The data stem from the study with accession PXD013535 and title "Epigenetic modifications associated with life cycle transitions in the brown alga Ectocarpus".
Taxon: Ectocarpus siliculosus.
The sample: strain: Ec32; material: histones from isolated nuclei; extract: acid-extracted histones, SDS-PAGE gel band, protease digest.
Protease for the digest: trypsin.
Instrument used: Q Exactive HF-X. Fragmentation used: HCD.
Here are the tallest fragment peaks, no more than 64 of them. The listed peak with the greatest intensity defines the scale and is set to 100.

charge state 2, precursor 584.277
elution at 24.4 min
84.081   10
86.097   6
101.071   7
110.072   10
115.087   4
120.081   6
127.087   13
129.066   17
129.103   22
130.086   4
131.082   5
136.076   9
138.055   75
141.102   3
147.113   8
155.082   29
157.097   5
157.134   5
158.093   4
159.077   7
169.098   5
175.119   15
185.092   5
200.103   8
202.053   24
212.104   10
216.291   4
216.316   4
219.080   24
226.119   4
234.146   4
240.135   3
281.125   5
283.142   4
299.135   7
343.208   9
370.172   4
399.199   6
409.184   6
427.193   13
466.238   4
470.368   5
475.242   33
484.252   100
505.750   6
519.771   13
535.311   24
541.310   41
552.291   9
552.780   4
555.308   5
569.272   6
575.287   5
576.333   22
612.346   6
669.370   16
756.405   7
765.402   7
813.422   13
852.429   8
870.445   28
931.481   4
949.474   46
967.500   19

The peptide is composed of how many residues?
It has 11 residues.

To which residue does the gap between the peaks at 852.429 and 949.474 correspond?
The spacing comes out at 97.045. That corresponds to proline (P), residue mass 97.053.

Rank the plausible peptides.
AM[Oxidation]PSGQAQFSK (prob. 99%)

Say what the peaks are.
ion	m/z
Imm-K-NH3	84.081
Imm-Q	101.071
Imm-F	120.081
y1-H2O	129.103
y1-NH3	130.086
y1	147.113
b2-CH4SO	155.082
b2	219.080
y2	234.146
y9-H2O++	466.238
y9++	475.242
y7	765.402
y8	852.429
y9-H2O	931.481
y9	949.474
Probably co-isolated: GAAPGGSGAPTPAR, 2+, precursor 583.80. Ions: b2 129.066, y1 175.119, b3 200.103, y3 343.208, y5 541.310, y6 612.346, y7 669.370, y8 756.405, y9 813.422, y10 870.445, y11 967.500